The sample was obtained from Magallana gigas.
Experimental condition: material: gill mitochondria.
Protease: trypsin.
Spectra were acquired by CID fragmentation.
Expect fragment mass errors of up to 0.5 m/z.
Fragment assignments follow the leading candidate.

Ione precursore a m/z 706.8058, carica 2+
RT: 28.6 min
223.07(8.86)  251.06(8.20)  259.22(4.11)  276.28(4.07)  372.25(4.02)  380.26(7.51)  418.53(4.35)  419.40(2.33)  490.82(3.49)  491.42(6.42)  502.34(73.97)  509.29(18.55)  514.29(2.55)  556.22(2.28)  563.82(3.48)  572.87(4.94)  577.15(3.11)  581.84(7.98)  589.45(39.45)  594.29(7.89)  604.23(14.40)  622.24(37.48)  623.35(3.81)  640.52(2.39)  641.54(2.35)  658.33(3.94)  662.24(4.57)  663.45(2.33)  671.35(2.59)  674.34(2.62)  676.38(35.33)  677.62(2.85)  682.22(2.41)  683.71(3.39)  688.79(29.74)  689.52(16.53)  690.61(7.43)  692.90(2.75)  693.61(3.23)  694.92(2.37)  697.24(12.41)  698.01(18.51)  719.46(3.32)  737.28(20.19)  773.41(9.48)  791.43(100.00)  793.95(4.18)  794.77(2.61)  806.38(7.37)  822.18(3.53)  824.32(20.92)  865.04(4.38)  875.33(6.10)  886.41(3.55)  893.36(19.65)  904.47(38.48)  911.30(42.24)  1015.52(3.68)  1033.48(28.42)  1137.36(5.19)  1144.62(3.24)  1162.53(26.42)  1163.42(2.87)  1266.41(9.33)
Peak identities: 223.07 [a2] | 251.06 [b2] | 259.22 [y2-NH3] | 276.28 [y2] | 380.26 [b3] | 502.34 [y4] | 509.29 [b4] | 581.84 [y10++] | 589.45 [y5] | 594.29 [a5] | 604.23 [b5-H2O] | 622.24 [b5] | 623.35 [b5 M+1] | 658.33 [y6-H2O] | 676.38 [y6] | 698.01 [prec-H2O++] | 737.28 [b6] | 773.41 [y7-H2O] | 791.43 [y7] | 806.38 [b7-H2O] | 824.32 [b7] | 886.41 [y8-H2O] | 893.36 [b8-H2O] | 904.47 [y8] | 911.30 [b8] | 1015.52 [y9-H2O] | 1033.48 [y9] | 1137.36 [b10] | 1144.62 [y10-H2O] | 1162.53 [y10] | 1163.42 [y10 M+1] | 1266.41 [b11]
Candidates, best first: {"SYEEIDSSPEEK": "high"}
Modified residues: none
Molecular formula: C59H89N13O27
Matched intensity: 80%
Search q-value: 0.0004
Neutral mass: 1411.597 Da
Order not shown by the fragments: S1-Y2, P9-E10